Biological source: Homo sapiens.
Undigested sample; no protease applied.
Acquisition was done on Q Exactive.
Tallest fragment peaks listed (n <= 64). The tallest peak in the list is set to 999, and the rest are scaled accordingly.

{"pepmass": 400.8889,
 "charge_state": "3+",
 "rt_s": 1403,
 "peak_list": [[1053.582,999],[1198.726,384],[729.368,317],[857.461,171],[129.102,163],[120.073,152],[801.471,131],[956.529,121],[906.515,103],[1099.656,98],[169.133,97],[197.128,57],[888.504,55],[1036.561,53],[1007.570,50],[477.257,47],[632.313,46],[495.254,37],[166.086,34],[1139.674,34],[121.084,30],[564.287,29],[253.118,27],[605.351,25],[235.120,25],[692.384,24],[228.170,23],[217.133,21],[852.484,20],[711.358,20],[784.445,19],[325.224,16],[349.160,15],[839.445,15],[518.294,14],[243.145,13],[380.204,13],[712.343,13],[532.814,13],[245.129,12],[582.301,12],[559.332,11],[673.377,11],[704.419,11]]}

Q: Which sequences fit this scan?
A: {"FPVKPHNKSF": "99%"}

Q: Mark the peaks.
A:
1053.582  y(9)
729.368  y(6)
857.461  y(7)
956.529  y(8)
169.133  internal PV-CO
197.128  internal PV
1036.561  y(9)-NH3
477.257  internal KPHN
632.313  y(5)
495.254  y(4)
166.086  y(1)
564.287  internal PHNKS
253.118  y(2)
235.120  internal PH
228.170  internal VK
217.133  a(2)
711.358  y(6)-H2O
325.224  internal PVK
349.160  internal PHN
839.445  y(7)-H2O
518.294  b(9) 2+
243.145  internal NK
380.204  internal HNK
712.343  y(6)-NH3
245.129  b(2)
559.332  internal PVKPH
673.377  internal PVKPHN